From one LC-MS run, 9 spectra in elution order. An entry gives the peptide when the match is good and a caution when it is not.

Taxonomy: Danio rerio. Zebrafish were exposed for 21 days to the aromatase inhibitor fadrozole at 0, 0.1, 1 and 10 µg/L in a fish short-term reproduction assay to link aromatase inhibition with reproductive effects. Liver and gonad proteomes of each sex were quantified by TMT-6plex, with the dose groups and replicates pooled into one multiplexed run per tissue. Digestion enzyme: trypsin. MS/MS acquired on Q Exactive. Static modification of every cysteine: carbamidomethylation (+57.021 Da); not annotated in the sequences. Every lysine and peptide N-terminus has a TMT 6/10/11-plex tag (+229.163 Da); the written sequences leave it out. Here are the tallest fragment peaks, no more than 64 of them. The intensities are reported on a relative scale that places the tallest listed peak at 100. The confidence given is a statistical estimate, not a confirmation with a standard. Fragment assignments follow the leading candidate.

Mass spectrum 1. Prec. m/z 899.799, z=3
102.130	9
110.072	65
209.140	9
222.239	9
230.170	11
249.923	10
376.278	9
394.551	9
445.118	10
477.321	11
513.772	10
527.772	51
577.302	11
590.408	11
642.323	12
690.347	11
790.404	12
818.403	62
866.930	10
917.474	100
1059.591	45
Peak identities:
376.278: y1 +K
477.321: y2 +T
590.408: y3 +L
1059.591: y7
690.347: b5
818.403: b6 +Q
917.474: b7 +V
527.772: b8^2 +H
577.302: b9^2 +V
110.072: imm H
230.170: intact tag
Candidates, best first:
- GQMSGQVHVEVDAAPQEDLTK	90%

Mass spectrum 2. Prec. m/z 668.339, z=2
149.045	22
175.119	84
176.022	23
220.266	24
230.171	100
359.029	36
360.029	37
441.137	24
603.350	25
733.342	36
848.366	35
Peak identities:
175.119: y1 +R
603.350: y5
733.342: b5
848.366: b6 +D
230.171: intact tag
Candidates, best first:
- MGEADDSLLR	90%

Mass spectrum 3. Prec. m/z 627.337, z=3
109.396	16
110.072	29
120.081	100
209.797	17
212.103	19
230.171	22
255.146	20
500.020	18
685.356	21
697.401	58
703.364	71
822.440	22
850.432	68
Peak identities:
697.401: y6
703.364: b4
850.432: b5 +F
255.146: y2-17
685.356: b4-18
822.440: a5
212.103: PN internal
110.072: imm H
120.081: imm F
230.171: intact tag
Candidates, best first:
- WEGTFPHVPNITPR	60%

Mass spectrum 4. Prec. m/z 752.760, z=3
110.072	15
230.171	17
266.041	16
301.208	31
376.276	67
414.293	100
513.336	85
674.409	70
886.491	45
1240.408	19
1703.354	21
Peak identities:
376.276: y1 +K
513.336: y2 +H
301.208: b1 +A
414.293: b2 +L
674.409: b4 +PY
886.491: b6 +PD
110.072: imm H
230.171: intact tag
Candidates, best first:
- ALPYPDPTIGQFTIHK	90%

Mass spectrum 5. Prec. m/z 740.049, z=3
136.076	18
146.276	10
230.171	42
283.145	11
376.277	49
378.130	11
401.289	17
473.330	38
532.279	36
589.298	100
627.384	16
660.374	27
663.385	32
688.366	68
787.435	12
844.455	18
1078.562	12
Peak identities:
401.289: y3 +IIR
663.385: y5 +FD
532.279: b3 +CAA
589.298: b4 +G
688.366: b5 +V
787.435: b6 +V
844.455: b7 +G
660.374: a5
378.130: DFD internal
230.171: intact tag
Candidates, best first:
- CAAGVVGPAEADIDFDIIR	90%

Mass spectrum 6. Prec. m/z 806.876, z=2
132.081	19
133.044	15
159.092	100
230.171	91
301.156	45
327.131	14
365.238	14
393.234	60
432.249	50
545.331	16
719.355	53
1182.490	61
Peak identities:
393.234: b1 +Y
719.355: b5
1182.490: b9
365.238: a1
327.131: PGGD internal
133.044: imm C(cam)
159.092: imm W
230.171: intact tag
Candidates, best first:
- YPGGDCTSDIWL	90%

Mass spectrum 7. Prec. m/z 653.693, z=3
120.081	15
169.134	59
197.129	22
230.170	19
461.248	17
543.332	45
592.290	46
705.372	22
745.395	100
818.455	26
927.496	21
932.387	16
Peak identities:
461.248: y4
592.290: y5 +M
705.372: y6 +I
818.455: y7 +L
543.332: b3 +ALE
745.395: b5 +SD
927.496: b7-18
169.134: PV-28 internal
197.129: PV internal
230.170: intact tag
Candidates, best first:
- ALESDLSPVLIMATNR	90%

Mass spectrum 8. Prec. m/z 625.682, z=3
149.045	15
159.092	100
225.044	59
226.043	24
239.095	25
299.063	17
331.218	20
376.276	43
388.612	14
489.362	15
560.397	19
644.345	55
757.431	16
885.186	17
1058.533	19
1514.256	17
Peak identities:
376.276: y1 +K
489.362: y2 +L
560.397: y3 +A
331.218: b1 +T
644.345: b4 +PTD
757.431: b5 +L
1058.533: b7 +WD
159.092: imm W
Candidates, best first:
- TPTDLWDWAALK	99%

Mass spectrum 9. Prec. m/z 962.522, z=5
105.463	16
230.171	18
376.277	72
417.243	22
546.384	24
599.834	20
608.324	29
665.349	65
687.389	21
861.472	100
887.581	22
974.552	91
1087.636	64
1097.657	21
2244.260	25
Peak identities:
376.277: y1 +K
546.384: y3 +GI
887.581: y6 +IVE
1097.657: y16^2
608.324: b3 +SYQ
665.349: b4 +G
861.472: b6 +PV
974.552: b7 +L
1087.636: b8 +I
230.171: intact tag
Candidates, best first:
- SYQGPVLIGSSQGGVNIEDVAAENPDAIVKEPIDIVEGIK	60%